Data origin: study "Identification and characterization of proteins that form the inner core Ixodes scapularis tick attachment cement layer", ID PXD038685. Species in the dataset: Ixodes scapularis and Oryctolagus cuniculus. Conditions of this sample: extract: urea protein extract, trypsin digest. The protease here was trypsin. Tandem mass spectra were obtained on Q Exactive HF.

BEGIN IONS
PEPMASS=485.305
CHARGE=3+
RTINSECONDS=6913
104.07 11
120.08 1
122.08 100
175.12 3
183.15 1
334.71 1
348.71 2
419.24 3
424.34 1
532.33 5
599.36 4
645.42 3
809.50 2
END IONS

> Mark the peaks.
175.12 [y_1+]; 419.24 [y_3+]; 532.33 [y_4+]; 645.42 [y_5+]; 599.36 [b_5+]; 348.71 [b_6++]; 809.50 [b_7+]

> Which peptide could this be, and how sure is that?
LRESLPLIIMLR (0.99)

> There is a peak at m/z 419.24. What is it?
The ion y_3+ accounts for m/z 419.24: the last 3 residues (MLR), charge 1+.

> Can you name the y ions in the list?
y1, y3, y4 and y5.